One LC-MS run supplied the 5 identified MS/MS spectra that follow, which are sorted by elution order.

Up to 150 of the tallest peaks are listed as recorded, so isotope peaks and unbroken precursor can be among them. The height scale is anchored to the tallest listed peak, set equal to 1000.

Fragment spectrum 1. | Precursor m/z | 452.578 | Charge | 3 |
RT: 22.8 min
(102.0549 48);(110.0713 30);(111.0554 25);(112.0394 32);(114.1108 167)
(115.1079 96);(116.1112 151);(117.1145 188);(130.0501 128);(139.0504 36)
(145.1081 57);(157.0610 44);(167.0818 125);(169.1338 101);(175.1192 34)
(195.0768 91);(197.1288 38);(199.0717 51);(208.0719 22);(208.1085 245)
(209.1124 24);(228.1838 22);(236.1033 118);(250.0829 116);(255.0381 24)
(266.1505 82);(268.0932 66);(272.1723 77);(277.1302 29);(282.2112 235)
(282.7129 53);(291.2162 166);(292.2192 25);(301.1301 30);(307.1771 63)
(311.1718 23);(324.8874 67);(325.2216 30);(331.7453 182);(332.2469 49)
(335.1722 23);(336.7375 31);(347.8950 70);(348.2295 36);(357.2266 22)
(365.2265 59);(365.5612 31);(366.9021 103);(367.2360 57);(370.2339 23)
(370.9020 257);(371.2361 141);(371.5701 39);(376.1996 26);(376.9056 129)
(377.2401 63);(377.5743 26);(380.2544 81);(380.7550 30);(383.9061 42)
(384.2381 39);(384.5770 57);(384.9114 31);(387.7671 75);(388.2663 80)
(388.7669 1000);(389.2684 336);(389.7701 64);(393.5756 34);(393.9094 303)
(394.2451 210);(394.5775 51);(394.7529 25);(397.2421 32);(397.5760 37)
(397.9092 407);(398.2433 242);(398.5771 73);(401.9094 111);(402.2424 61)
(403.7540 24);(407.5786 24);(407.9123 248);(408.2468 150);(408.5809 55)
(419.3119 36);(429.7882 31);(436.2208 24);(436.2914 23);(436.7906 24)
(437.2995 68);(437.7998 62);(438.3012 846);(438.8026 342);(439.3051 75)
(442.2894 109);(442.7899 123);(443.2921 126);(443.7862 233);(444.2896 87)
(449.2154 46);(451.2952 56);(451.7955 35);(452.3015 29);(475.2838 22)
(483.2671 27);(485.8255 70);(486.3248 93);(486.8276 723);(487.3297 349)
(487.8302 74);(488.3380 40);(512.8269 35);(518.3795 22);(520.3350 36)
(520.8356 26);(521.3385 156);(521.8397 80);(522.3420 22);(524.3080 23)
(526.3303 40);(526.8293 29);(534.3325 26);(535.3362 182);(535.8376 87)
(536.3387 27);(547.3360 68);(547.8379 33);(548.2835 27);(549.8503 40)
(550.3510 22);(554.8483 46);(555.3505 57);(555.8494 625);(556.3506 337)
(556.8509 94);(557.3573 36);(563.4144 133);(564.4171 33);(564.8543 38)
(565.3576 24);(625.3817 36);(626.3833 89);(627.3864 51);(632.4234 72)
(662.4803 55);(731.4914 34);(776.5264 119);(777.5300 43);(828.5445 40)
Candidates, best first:
1. [Acetyl]-SSS[Phospho]PVNVK[iTRAQ4plex]K[iTRAQ4plex]	fairly high, 95%
Mods: acetylation on the N-terminus, phosphorylation on S3, an iTRAQ 4-plex tag on K8 and an iTRAQ 4-plex tag on K9 | Bond coverage: 7 of 8 | From protein: Heterogeneous nuclear ribonucleoprotein U (HNRNPU, Q00839) | Neutral mass: 1354.712 Da
Identified fragments: y1 291.2162, y2 563.4144, y2(2+) 282.2112, y3 662.4803, y3(2+) 331.7453, y4 776.5264, y4(2+) 388.7669, y5(2+) 438.3012, y6(2+) 486.8276, y6(3+) 324.8874, b1 130.0501, y4-NH3(2+) 380.2544, y5-NH3(2+) 429.7882, y7-H3PO4(2+) 521.3385, y8-H3PO4(2+) 564.8543, b2-H2O 199.0717, a1 102.0549, internal-PVN 311.1718, internal-NVK[iTRAQ4plex] 486.3248, whole tag 145.1081, tag reporter 114.1108, tag reporter 115.1079, tag reporter 116.1112, tag reporter 117.1145, y2(2+) iso1 282.7129, y1 iso1 292.2192, y6(3+) iso1 325.2216, y3(2+) iso1 332.2469, y4-NH3(2+) iso1 380.7550, y4(2+) iso1 389.2684, y4(2+) iso2 389.7701, y5(2+) iso1 438.8026, y5(2+) iso2 439.3051, y6(2+) iso1 487.3297, y6(2+) iso2 487.8302, y6(2+) iso3 488.3380, y7-H3PO4(2+) iso1 521.8397, y7-H3PO4(2+) iso2 522.3420, y2 iso1 564.4171, y8-H3PO4(2+) iso1 565.3576, y4 iso1 777.5300

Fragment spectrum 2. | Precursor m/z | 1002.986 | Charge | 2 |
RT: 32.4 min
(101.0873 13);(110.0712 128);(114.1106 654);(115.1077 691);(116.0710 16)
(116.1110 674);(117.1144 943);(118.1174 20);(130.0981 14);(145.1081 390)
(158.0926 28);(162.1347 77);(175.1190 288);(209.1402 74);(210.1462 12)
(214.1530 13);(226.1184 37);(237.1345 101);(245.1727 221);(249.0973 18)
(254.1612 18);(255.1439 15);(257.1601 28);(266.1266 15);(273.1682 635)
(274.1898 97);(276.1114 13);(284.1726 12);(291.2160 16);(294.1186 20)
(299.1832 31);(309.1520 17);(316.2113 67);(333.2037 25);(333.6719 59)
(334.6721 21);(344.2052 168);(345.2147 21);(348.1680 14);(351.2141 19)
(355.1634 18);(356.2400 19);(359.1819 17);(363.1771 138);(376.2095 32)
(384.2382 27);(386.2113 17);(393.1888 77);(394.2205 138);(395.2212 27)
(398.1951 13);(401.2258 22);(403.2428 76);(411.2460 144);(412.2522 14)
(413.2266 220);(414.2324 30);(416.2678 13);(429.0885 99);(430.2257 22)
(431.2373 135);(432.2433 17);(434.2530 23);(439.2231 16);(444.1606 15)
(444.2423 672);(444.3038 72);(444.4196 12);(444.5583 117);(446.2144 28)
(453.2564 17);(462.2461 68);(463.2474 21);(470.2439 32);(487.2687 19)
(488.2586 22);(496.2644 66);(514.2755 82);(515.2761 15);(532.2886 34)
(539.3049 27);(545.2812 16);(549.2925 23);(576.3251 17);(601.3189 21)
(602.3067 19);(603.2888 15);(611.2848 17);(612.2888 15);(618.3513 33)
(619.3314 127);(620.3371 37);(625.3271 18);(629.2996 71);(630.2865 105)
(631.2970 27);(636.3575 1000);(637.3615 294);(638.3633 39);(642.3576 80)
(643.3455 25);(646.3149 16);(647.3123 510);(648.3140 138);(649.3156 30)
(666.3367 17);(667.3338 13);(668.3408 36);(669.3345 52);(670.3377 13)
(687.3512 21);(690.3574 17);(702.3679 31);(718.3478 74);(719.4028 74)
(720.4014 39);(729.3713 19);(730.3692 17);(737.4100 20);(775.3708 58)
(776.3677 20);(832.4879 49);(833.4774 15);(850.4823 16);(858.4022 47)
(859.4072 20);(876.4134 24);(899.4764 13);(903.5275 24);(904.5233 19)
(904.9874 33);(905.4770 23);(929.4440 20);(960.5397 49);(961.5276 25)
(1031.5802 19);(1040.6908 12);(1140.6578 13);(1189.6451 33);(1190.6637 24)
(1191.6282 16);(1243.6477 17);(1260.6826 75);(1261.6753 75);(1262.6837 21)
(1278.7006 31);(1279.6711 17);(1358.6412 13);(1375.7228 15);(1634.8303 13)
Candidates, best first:
1. [iTRAQ4plex]-QASTDAGTAGALT[Phospho]PQHVR	high, 98%
Mods: an iTRAQ 4-plex tag on the N-terminus and phosphorylation on T13 | Bond coverage: 13 of 17 | From protein: Transcriptional coactivator YAP1 (YAP1, P46937) | Neutral mass: 2003.957 Da
Identified fragments: y1 175.1190, y2 274.1898, y3 411.2460, y4 539.3049, y5 636.3575, b1 273.1682, b2 344.2052, b3 431.2373, b4 532.2886, b5 647.3123, b6 718.3478, b7 775.3708, b8 876.4134, y1-NH3 158.0926, y2-NH3 257.1601, y3-NH3 394.2205, y5-NH3 619.3314, y9-H3PO4 960.5397, y10-H3PO4 1031.5802, y12-H3PO4 1189.6451, y13-H3PO4 1260.6826, y17-H3PO4 1634.8303, b3-H2O 413.2266, b4-H2O 514.2755, b5-H2O 629.2996, b5-NH3 630.2865, b8-H2O 858.4022, b9-H2O 929.4440, a1 245.1727, a2 316.2113, a3 403.2428, a6 690.3574, internal-HV-CO 209.1402, internal-PQ 226.1184, internal-HV 237.1345, internal-QH 266.1266, internal-PQH 363.1771, internal-PQHV 462.2461, imm H 110.0712, whole tag 145.1081, tag reporter 114.1106, tag reporter 115.1077, tag reporter 116.1110, tag reporter 117.1144, tag reporter iso1 118.1174, internal-HV-CO iso1 210.1462, b2 iso1 345.2147, y3-NH3 iso1 395.2212, y3 iso1 412.2522, b3-H2O iso1 414.2324, b3 iso1 432.2433, internal-PQHV iso1 463.2474, b4-H2O iso1 515.2761, y5-NH3 iso1 620.3371, b5-NH3 iso1 631.2970, y5 iso1 637.3615, y5 iso2 638.3633, b5 iso1 648.3140, b5 iso2 649.3156, b7 iso1 776.3677, b8-H2O iso1 859.4072, y9-H3PO4 iso1 961.5276, y12-H3PO4 iso1 1190.6637, y13-H3PO4 iso1 1261.6753, y13-H3PO4 iso2 1262.6837

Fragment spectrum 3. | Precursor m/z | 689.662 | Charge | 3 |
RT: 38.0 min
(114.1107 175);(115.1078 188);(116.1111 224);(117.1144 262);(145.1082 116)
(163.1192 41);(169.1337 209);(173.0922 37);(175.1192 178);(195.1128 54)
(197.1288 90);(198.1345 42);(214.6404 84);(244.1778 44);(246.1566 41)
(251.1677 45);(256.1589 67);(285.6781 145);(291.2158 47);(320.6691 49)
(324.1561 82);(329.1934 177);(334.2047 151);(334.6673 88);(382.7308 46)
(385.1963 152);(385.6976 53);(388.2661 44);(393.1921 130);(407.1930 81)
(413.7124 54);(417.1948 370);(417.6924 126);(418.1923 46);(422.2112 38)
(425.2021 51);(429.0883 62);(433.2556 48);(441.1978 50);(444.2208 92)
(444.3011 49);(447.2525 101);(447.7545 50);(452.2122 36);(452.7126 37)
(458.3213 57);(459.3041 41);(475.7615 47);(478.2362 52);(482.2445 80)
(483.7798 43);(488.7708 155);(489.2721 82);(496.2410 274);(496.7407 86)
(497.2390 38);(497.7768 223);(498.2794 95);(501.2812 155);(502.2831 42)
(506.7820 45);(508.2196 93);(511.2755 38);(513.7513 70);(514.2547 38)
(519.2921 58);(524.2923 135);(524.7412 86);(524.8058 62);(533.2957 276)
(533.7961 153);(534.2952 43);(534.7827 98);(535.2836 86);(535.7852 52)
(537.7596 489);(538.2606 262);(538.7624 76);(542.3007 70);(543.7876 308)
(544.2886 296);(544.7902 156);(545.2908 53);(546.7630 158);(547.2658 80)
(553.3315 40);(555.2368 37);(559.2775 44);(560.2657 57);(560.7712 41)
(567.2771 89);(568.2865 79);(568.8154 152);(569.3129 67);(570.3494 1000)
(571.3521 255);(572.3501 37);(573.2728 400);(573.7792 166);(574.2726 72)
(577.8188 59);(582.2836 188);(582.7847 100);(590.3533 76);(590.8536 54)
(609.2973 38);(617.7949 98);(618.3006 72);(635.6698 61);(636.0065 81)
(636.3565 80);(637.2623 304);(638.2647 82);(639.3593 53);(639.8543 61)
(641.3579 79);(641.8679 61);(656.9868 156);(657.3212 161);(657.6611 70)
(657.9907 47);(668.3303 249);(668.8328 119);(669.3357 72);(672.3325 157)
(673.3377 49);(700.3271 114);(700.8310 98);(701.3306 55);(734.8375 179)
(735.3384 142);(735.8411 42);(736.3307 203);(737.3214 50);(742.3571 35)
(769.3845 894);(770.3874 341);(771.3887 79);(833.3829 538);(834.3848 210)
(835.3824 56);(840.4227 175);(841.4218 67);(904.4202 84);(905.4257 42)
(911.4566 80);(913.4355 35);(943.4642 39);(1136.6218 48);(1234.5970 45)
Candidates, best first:
1. [iTRAQ4plex]-VTRS[Phospho]PPETAAPVEDM[Oxidation]AR	fairly high, 90%
2. [iTRAQ4plex]-VT[Phospho]RSPPETAAPVEDM[Oxidation]AR	very low, 5%
Mods: an iTRAQ 4-plex tag on the N-terminus, phosphorylation on S4 and oxidation on M15 | Bond coverage: 13 of 16 | Neutral mass: 2065.964 Da
Identified fragments (best match): y1 175.1192, y2 246.1566, y3 393.1921, y4 508.2196, y5 637.2623, y6 736.3307, y7 833.3829, y7(2+) 417.1948, y8 904.4202, y8(2+) 452.7126, y13(2+) 700.3271, b1 244.1778, b3(2+) 251.1677, b4 668.3303, b4(2+) 334.6673, b7(2+) 496.2410, b8(2+) 546.7630, b9(2+) 582.2836, b10 1234.5970, y3-CH4SO 329.1934, y4-CH4SO 444.2208, y6-CH4SO 672.3325, y7-CH4SO 769.3845, y7-CH4SO(2+) 385.1963, y8-CH4SO 840.4227, y9-CH4SO 911.4566, y14-H3PO4(2+) 734.8375, b4-H3PO4 570.3494, b4-H3PO4(2+) 285.6781, b5-H3PO4(2+) 334.2047, b6-H3PO4(2+) 382.7308, b7-H3PO4(2+) 447.2525, b8-H3PO4(2+) 497.7768, b8-H2O(2+) 537.7596, b9-H3PO4(2+) 533.2957, b9-H2O(2+) 573.2728, b10-H3PO4 1136.6218, b10-H3PO4(2+) 568.8154, internal-PV-CO 169.1337, internal-TA 173.0922, internal-PP 195.1128, internal-PV 197.1288, internal-PPE 324.1561, internal-PPET 425.2021, internal-PVED 441.1978, internal-PPETAA 567.2771, whole tag 145.1082, tag reporter 114.1107, tag reporter 115.1078, tag reporter 116.1111, tag reporter 117.1144, y7-CH4SO(2+) iso1 385.6976, y7(2+) iso1 417.6924, y7(2+) iso2 418.1923, b7-H3PO4(2+) iso1 447.7545, b7(2+) iso1 496.7407, b7(2+) iso2 497.2390, b8-H3PO4(2+) iso1 498.2794, b9-H3PO4(2+) iso1 533.7961, b9-H3PO4(2+) iso2 534.2952, b8-H2O(2+) iso1 538.2606, b8-H2O(2+) iso2 538.7624, b8(2+) iso1 547.2658, b10-H3PO4(2+) iso1 569.3129, b4-H3PO4 iso1 571.3521, b4-H3PO4 iso2 572.3501, b9-H2O(2+) iso1 573.7792, b9-H2O(2+) iso2 574.2726, b9(2+) iso1 582.7847, y5 iso1 638.2647, b4 iso1 669.3357, y6-CH4SO iso1 673.3377, y13(2+) iso1 700.8310, y13(2+) iso2 701.3306, y14-H3PO4(2+) iso1 735.3384, y14-H3PO4(2+) iso2 735.8411, y6 iso1 737.3214, y7-CH4SO iso1 770.3874, y7-CH4SO iso2 771.3887, y7 iso1 834.3848, y7 iso2 835.3824, y8-CH4SO iso1 841.4218, y8 iso1 905.4257

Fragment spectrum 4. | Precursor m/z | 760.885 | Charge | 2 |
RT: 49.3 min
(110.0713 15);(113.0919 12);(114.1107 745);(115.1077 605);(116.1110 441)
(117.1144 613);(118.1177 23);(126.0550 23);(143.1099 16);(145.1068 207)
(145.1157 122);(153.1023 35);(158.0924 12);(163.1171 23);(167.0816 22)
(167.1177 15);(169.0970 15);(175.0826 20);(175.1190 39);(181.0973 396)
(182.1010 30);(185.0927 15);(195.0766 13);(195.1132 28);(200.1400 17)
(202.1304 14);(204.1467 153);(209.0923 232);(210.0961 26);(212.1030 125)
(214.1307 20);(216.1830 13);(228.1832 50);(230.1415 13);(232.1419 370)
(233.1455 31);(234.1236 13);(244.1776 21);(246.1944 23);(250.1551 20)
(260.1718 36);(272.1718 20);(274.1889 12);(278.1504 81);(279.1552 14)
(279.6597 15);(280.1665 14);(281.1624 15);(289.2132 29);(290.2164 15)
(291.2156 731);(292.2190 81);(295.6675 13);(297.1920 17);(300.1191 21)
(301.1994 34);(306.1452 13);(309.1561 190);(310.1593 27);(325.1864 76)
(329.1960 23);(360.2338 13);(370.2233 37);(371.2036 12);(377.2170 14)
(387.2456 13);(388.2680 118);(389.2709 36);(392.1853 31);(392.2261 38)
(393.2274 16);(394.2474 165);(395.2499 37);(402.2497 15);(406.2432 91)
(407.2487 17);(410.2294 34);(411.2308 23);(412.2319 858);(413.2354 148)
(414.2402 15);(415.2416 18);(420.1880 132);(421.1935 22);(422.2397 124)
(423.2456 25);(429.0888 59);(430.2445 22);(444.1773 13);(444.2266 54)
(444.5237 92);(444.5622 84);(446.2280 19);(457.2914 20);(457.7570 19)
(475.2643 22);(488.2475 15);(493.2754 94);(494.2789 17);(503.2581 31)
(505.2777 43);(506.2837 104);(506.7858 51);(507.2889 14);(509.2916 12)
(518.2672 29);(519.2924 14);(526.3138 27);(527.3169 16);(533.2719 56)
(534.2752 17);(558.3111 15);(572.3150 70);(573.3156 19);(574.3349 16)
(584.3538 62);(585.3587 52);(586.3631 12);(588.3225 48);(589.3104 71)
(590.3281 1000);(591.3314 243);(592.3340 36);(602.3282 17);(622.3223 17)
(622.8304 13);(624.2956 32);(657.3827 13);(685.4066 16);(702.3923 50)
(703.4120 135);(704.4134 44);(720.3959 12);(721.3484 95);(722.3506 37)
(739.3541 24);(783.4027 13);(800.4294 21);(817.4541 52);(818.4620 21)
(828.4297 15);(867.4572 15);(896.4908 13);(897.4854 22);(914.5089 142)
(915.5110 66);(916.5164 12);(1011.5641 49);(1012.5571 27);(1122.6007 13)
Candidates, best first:
1. [iTRAQ4plex]-SPT[Phospho]PPNLPSDK[iTRAQ4plex]	high, 99%
Mods: an iTRAQ 4-plex tag on the N-terminus, phosphorylation on T3 and an iTRAQ 4-plex tag on K11 | Bond coverage: 10 of 10 | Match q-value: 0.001 | From protein: Rho GTPase-activating protein 32 (ARHGAP32, A7KAX9) | Neutral mass: 1519.755 Da
Identified fragments: y1 291.2156, y2 406.2432, y3 493.2754, y4 590.3281, y5 703.4120, y6 817.4541, y7 914.5089, y7(2+) 457.7570, y8 1011.5641, y8(2+) 506.2837, b1 232.1419, b2 329.1960, y1-NH3 274.1889, y3-H2O 475.2643, y4-H2O 572.3150, y5-H2O 685.4066, y6-NH3 800.4294, y7-H2O 896.4908, y7-NH3 897.4854, b3-H3PO4 412.2319, a1 204.1467, a2 301.1994, internal-PS-H2O 167.0816, internal-PP-CO 167.1177, internal-PS 185.0927, internal-PP 195.1132, internal-PN 212.1030, internal-PSD 300.1191, internal-PPN 309.1561, internal-PNL 325.1864, internal-PPNL 422.2397, internal-PPNLP 519.2924, internal-PNLPSD 624.2956, whole tag 145.1068, tag reporter 114.1107, tag reporter 115.1077, tag reporter 116.1110, tag reporter 117.1144, tag reporter iso1 118.1177, b1 iso1 233.1455, y1 iso1 292.2190, internal-PPN iso1 310.1593, y2 iso1 407.2487, b3-H3PO4 iso1 413.2354, b3-H3PO4 iso2 414.2402, internal-PPNL iso1 423.2456, y3 iso1 494.2789, y8(2+) iso1 506.7858, y8(2+) iso2 507.2889, y4-H2O iso1 573.3156, y4 iso1 591.3314, y4 iso2 592.3340, y5 iso1 704.4134, y6 iso1 818.4620, y7 iso1 915.5110, y7 iso2 916.5164, y8 iso1 1012.5571

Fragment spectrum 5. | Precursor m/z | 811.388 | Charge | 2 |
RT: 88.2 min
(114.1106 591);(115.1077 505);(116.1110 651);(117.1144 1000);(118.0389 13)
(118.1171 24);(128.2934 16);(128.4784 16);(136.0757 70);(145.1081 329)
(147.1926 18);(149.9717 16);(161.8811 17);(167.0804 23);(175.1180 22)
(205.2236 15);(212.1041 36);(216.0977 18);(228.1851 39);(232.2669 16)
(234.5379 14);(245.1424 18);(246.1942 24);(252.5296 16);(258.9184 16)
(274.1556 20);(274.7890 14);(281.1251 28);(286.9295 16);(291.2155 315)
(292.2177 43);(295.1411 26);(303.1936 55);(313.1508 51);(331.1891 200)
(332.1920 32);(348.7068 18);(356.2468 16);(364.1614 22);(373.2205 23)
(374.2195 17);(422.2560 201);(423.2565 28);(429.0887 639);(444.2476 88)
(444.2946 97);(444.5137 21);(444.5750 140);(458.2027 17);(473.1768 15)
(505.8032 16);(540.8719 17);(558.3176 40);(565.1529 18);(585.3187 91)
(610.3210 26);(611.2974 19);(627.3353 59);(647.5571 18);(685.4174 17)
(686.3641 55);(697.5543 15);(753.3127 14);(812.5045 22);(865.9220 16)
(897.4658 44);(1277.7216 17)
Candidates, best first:
1. [iTRAQ4plex]-WLNS[Phospho]PNTYMK[iTRAQ4plex]	high, 99%
Mods: an iTRAQ 4-plex tag on the N-terminus, phosphorylation on S4 and an iTRAQ 4-plex tag on K10 | Bond coverage: 7 of 9 | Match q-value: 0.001 | From protein: Gamma-adducin (ADD3, Q9UEY8) | Neutral mass: 1620.761 Da
Identified fragments: y1 291.2155, y2 422.2560, y3 585.3187, y4 686.3641, y6 897.4658, b1 331.1891, b3 558.3176, b4-H3PO4 627.3353, a1 303.1936, internal-PNT-H2O 295.1411, internal-PNT 313.1508, imm Y 136.0757, whole tag 145.1081, tag reporter 114.1106, tag reporter 115.1077, tag reporter 116.1110, tag reporter 117.1144, tag reporter iso1 118.1171, y1 iso1 292.2177, b1 iso1 332.1920, y2 iso1 423.2565

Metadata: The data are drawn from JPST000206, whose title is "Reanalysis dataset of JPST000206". The sample was sourced from Homo sapiens. Recorded for this sample: strain: HCT116; material: cells; extract: IMAC phosphopeptide enrichment; itraq mix: metastatic clone (116, 117) and non-metastatic parent clone (114, 115). The protease used was trypsin. Recorded on LTQ Orbitrap Velos.